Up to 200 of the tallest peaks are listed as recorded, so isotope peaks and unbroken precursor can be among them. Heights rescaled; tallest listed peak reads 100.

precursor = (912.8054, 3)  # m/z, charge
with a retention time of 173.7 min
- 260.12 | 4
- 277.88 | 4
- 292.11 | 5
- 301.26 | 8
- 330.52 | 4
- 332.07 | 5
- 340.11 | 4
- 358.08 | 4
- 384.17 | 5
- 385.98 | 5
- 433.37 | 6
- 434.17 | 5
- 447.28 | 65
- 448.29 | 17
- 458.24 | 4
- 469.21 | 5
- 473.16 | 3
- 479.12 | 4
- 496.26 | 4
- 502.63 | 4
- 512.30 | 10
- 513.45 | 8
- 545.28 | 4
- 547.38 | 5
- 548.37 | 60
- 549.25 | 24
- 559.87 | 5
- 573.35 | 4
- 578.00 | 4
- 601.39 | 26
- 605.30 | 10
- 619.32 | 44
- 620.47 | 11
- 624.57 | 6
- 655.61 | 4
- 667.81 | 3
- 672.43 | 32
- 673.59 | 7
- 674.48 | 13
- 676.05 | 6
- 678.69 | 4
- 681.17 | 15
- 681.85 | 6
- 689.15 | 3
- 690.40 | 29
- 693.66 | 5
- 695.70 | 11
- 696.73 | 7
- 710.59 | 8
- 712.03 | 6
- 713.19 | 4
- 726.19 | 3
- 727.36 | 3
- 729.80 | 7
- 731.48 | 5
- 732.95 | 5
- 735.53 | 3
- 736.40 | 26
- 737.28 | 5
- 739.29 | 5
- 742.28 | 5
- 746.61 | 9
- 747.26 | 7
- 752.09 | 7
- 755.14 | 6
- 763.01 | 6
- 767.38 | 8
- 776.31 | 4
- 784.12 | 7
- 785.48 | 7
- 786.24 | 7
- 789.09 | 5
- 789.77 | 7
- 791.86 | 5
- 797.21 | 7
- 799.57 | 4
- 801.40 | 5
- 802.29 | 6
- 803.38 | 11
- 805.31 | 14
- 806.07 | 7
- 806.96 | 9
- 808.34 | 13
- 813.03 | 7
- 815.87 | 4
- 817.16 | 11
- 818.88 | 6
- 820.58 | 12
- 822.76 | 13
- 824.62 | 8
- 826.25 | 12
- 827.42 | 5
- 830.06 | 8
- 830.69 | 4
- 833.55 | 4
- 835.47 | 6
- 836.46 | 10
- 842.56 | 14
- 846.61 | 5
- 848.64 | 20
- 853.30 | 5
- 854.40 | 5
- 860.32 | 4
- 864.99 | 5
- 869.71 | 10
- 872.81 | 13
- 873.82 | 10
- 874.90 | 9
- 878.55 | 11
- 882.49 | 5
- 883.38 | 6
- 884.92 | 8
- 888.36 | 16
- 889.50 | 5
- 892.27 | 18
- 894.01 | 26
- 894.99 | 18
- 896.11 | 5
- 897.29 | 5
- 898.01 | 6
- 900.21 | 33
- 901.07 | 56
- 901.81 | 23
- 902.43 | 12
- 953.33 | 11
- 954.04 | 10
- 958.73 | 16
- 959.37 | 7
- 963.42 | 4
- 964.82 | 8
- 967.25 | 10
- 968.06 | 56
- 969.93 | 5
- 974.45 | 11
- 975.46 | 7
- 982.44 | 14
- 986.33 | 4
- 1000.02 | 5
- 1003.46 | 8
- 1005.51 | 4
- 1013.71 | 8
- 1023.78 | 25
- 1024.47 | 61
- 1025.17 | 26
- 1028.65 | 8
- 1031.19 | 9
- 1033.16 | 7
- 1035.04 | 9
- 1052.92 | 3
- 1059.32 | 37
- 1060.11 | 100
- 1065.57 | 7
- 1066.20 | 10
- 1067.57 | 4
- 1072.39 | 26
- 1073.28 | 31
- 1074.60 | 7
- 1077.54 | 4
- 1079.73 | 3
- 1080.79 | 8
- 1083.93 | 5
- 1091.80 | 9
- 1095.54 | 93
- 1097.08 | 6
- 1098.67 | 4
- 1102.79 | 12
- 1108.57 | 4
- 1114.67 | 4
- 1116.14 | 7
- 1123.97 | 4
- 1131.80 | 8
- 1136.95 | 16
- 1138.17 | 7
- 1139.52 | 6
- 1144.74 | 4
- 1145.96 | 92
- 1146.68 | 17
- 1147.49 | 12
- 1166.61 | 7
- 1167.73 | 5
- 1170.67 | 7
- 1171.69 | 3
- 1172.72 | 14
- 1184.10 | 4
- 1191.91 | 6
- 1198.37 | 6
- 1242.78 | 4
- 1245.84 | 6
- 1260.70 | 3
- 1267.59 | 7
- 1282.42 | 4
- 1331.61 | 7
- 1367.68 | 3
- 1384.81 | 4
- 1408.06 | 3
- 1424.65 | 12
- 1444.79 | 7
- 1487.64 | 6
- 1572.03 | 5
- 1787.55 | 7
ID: [+229.1629]-APFEMTPYQEFTDFLAATK[+229.1629]A
Confidence: high, 99%
Other contenders: none
Mods: a TMT 6/10/11-plex tag on the N-terminus and a TMT 6/10/11-plex tag on K19 | Chemical formula: C122[13C]8H192N24[15N]2O36S | Calculated monoisotopic mass: 2735.3922 Da | Error: +0.8 ppm | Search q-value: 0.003 | Protein's organism: Paratrimastix pyriformis | Precursor neutral mass: 2735.394 Da | Cleavage: one end was not made by the enzyme
Ion assignments: b(1) (301.26), y(2) (447.28), y(2) 13C (448.29), b(3) (545.28), y(3) (548.37), y(3) 13C (549.25), y(4)-H2O (601.39), y(4) (619.32), y(4) 13C (620.47), y(5)-H2O (672.43), y(5)-H2O 13C (673.59), b(4) (674.48), y(5) (690.40), y(6) (803.38), b(5) (805.31), b(12)++ (836.46), b(6)-H2O (888.36), b(6)-H2O 13C (889.50), b(13)++ (894.01), b(7) (1003.46), b(15)++ (1024.47), b(16)++ (1059.32), y(8) (1065.57), b(18)++ (1145.96)

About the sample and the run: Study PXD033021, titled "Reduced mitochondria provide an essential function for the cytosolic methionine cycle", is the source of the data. The biological material was derived from Paratrimastix pyriformis. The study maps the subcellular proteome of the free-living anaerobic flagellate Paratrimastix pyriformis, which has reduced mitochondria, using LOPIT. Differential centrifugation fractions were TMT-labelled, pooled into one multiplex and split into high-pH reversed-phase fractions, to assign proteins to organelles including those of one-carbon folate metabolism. The peptides result from digestion with trypsin. Spectra were recorded on Orbitrap Fusion using CID fragmentation. Fragment masses are of low resolution, good to about 0.5 m/z.